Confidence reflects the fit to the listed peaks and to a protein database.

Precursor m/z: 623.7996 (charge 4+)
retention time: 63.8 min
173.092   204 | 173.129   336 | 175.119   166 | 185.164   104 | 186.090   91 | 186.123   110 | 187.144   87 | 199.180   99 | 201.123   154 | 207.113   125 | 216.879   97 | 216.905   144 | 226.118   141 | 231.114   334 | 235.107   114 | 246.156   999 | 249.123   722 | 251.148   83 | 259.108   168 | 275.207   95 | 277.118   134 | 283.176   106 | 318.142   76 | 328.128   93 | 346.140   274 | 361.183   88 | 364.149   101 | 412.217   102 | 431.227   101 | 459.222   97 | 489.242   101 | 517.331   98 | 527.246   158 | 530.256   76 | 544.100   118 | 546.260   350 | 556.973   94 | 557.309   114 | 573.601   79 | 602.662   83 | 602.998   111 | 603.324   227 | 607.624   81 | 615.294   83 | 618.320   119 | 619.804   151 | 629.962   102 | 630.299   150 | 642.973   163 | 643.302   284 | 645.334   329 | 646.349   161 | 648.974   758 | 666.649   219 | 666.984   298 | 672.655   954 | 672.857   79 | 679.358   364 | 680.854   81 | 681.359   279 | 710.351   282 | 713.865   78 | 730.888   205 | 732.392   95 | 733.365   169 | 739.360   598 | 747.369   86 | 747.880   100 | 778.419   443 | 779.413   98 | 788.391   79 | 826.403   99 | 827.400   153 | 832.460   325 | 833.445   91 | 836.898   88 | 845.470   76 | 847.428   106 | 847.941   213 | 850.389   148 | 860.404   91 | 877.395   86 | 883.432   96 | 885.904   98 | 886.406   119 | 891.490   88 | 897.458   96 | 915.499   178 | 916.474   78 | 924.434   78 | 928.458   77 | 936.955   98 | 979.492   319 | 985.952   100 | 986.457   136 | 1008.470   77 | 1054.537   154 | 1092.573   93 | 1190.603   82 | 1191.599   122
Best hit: EFSLAGGIWHGRAEGLQVGQDAR with a calcium ion in place of two protons (+37.947 Da); the site is not settled
Assignment confidence: highly likely
Observed mass: 2491.169 Da
Annotated peaks: 175.119 is y1 | 246.156 is y2 | 361.183 is y3 | 489.242 is y4 | 546.260 is y5 | 645.334 is y6 | 629.962 is y17(3+) | 648.974 is y18(3+) | 1008.470 is y19(2+) | 672.655 is y19(3+) | 710.351 is y20(3+) | 739.360 is y21(3+) | 788.391 is y22(3+) | 277.118 is b2 | 364.149 is b3 | 860.404 is b16(2+) | 924.434 is b17(2+) | 850.389 is y15-18(2+) | 259.108 is b2-18 | 346.140 is b3-18 | 459.222 is b4-18 | 530.256 is b5-18 | 249.123 is a2 | 630.299 is y17(3+)+i

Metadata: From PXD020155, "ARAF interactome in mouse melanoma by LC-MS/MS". The biological source of the sample is Mus musculus. The sample: strain: NRAS-mutated mouse melanoma cells; material: cultured melanoma cells; medium: HAM F-12 with 10% fetal bovine serum; extract: anti-ARAF immunoprecipitation, on-bead tryptic digest. Digestion protease: trypsin. For these measurements the instrument was Q Exactive HF-X and fragmentation was done by HCD.